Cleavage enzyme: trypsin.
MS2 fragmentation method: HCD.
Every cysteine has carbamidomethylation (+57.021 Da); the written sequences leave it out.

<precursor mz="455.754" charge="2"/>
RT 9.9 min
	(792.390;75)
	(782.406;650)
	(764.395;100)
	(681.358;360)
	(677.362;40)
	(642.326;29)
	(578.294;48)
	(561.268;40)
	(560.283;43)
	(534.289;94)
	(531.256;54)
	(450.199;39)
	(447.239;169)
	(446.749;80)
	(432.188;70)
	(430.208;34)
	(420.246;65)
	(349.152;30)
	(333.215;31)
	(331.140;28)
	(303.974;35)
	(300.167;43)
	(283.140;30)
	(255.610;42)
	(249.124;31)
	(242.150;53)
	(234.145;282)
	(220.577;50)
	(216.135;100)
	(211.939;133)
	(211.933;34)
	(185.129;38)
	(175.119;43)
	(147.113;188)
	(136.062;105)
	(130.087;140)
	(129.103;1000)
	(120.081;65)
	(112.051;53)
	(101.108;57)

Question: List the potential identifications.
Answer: KTFNSVSK, probability 0.99

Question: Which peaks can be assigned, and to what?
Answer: {"101.108": "a1", "120.081": "imm(F)", "129.103": "y1-H2O", "130.087": "y1-NH3", "147.113": "y1", "216.135": "y2-H2O", "234.145": "y2", "249.124": "internal TF", "331.140": "internal FNS-H2O", "333.215": "y3", "349.152": "internal FNS", "420.246": "y4", "446.749": "precursor-H2O^2", "447.239": "precursor-NH3^2", "450.199": "internal TFNS", "534.289": "y5", "560.283": "b5-H2O", "561.268": "b5-NH3", "578.294": "b5", "677.362": "b6", "681.358": "y6", "764.395": "b7", "782.406": "y7"}